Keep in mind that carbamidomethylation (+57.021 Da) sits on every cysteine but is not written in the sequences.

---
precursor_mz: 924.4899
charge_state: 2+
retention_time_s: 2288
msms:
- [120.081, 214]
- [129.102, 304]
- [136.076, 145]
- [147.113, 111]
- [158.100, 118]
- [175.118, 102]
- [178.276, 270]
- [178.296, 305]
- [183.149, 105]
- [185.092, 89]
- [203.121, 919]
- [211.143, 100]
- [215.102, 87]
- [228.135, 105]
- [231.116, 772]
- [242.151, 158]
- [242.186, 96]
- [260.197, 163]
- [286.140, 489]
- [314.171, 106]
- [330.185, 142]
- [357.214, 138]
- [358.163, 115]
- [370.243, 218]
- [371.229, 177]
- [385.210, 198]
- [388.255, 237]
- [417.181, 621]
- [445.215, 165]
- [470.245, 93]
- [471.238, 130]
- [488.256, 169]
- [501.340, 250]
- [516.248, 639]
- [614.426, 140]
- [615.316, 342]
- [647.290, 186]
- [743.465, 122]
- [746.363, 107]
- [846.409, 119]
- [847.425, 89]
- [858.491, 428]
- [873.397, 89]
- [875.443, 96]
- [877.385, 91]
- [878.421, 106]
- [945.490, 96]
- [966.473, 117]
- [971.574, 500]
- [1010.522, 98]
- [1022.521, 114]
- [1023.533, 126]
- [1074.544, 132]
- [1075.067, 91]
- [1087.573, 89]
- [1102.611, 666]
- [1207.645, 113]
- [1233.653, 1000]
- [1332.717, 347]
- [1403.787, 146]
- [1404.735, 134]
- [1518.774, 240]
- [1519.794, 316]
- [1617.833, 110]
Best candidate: MVVDAVMMLDELLQLK, 99%
Modified residues: none; Formula: C81H142N18O24S3; Theoretical neutral mass: 1846.9607 Da; Explained intensity: 71%; Bonds covered: 14 of 15; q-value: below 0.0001; Source protein: T-complex protein 1 subunit eta (Cct7, P80313); Protein positions: 178-193; Organism: Mus musculus; Precursor neutral mass: 1846.965 Da; Order not fixed by the main ion series: M1-V2
Peak assignments: y1 at 147.113, y2 at 260.197, y3 at 388.255, y4 at 501.340, y5 at 614.426, y6 at 743.465, y7 at 858.491, y8 at 971.574, y9 at 1102.611, y10 at 1233.653, y11 at 1332.717, y13 at 1518.774, y14 at 1617.833, b2 at 231.116, b3 at 330.185, b4 at 445.215, b5 at 516.248, b6 at 615.316, b7 at 746.363, b8 at 877.385, y1-H2O at 129.102, y2-H2O at 242.186, y3-H2O at 370.243, y3-NH3 at 371.229, a2 at 203.121, a5 at 488.256, int(VD) at 215.102, int(LQ) at 242.151, int(VDA) at 286.140, int(VVD) at 314.171, int(LDE) at 358.163, int(VVDA) at 385.210, int(DAVM) at 417.181

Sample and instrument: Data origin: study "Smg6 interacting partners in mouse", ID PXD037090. Origin (species): Mus musculus. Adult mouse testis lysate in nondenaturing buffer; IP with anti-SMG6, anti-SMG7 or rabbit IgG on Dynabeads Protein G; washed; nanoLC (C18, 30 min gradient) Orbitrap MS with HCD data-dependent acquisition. Conditions of this sample: material: chromatoid body from testis; genotype: Smg6 germ-cell conditional knockout (Ngn3-Cre); extract: DDX4 immunoprecipitation (chromatoid body isolation). Digested with trypsin. Mass spectrometer: LTQ Orbitrap Elite. Fragmentation method: HCD.